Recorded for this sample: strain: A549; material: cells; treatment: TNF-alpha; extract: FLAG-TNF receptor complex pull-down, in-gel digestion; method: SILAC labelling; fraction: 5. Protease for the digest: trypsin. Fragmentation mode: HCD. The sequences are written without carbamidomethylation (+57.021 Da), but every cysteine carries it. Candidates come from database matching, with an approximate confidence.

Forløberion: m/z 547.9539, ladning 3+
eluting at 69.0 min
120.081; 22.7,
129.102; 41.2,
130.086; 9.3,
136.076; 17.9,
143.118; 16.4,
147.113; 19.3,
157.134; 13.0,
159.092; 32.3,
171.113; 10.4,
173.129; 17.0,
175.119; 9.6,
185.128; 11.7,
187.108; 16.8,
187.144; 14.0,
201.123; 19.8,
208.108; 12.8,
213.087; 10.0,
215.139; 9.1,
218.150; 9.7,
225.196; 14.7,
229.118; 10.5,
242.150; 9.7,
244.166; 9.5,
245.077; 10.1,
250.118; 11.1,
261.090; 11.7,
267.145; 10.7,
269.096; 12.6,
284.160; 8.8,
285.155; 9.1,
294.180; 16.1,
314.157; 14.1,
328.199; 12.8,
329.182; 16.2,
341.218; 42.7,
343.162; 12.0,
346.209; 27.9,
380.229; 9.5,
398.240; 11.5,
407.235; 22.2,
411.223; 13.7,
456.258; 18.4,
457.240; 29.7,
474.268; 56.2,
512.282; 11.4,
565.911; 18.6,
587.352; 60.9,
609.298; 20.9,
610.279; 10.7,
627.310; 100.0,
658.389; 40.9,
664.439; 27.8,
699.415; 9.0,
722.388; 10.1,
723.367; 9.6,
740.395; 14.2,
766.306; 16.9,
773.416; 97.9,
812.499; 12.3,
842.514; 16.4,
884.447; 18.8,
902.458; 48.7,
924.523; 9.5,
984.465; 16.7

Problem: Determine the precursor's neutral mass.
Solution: Subtract 1.00728 from the m/z and multiply the result by 3: 1640.840 Da.

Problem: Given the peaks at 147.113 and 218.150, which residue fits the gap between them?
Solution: Gap of 71.037 observed, consistent with residue mass 71.037 for alanine (A).

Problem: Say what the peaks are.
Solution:
m/z 129.102: y1-H2O
m/z 130.086: y1-NH3
m/z 147.113: y1
m/z 157.134: internal AL-CO
m/z 185.128: internal AL
m/z 201.123: y2-NH3
m/z 218.150: y2
m/z 229.118: internal DL
m/z 242.150: internal LQ
m/z 245.077: internal ED
m/z 267.145: b2-H2O
m/z 285.155: b2
m/z 294.180: y5²⁺
m/z 314.157: b5²⁺
m/z 328.199: y3-H2O
m/z 329.182: y3-NH3
m/z 343.162: internal LND
m/z 346.209: y3
m/z 380.229: b3-H2O
m/z 398.240: b3
m/z 456.258: y4-H2O
m/z 457.240: y4-NH3
m/z 474.268: y4
m/z 512.282: b4
m/z 587.352: y5
m/z 609.298: b5-H2O
m/z 610.279: b5-NH3
m/z 627.310: b5
m/z 658.389: y6
m/z 722.388: b6-H2O
m/z 723.367: b6-NH3
m/z 740.395: b6
m/z 773.416: y7
m/z 884.447: y8-H2O
m/z 902.458: y8
m/z 984.465: b8

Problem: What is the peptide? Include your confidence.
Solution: [Acetyl]-NKLNDLEDALQQAK
Probability: 0.99
Next best: none

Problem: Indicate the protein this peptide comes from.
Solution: Keratin, type II cytoskeletal 1 (KRT1, P04264), residues 442 to 455.

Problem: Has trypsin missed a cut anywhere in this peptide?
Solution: Missed cleavage count: 1; located after K2.